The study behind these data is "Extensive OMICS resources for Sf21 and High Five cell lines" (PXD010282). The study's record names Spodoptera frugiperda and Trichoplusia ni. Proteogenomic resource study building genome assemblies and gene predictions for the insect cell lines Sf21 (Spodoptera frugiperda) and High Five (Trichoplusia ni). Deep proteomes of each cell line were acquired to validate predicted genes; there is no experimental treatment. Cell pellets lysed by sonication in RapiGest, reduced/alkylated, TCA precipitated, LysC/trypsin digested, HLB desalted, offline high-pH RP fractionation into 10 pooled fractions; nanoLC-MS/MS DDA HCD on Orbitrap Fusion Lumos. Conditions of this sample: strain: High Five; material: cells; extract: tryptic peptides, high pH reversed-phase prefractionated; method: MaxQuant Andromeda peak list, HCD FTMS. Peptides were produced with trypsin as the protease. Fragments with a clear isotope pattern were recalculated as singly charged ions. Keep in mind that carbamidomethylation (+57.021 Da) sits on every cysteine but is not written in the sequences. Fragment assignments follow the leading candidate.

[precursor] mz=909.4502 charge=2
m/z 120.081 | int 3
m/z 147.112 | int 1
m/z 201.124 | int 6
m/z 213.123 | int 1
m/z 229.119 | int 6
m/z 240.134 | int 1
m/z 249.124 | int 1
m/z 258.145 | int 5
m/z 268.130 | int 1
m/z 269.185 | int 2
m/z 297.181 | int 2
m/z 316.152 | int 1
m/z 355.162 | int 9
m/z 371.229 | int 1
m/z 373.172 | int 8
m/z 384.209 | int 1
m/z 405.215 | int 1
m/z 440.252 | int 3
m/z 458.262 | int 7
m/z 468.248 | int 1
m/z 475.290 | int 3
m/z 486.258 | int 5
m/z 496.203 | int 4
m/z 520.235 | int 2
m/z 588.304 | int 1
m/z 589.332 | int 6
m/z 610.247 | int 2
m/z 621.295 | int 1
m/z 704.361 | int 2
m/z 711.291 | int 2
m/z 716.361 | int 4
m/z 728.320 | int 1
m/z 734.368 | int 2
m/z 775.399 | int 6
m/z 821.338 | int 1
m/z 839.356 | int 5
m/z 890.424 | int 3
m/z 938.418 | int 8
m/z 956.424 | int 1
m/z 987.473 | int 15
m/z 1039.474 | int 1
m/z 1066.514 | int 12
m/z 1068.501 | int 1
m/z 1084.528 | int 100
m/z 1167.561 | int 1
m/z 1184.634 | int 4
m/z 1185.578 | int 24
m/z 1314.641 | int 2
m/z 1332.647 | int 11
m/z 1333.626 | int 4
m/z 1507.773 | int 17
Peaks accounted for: Imm-F 120.08 | y1 147.11 | a2 201.12 | b2 229.12 | internal LSG-H2O 240.13 | internal FT 249.12 | internal LSG 258.15 | b3 316.15 | b4-H2O 355.16 | internal LSGL 371.23 | b4 373.17 | internal SGLF 405.22 | y4-NH3 458.26 | b5-H2O 468.25 | y4 475.29 | b5 486.26 | internal PPDAD 496.20 | y5 589.33 | internal PPDADN 610.25 | y6 704.36 | b7-H2O 716.36 | b7 734.37 | y7 775.40 | y8 890.42 | y9 987.47 | y10-H2O 1066.51 | y10 1084.53 | y11-H2O 1167.56 | y11 1185.58 | y12-H2O 1314.64 | y12 1332.65
Top hit: DLSGLFTPPDADNTQVK - 0.99
Modified residues: none; Mass error: +0.8 ppm; Share of listed intensity explained: 81%; Protein's organism: Trichoplusia ni; Order taken from the database: D1-L2, T14-V16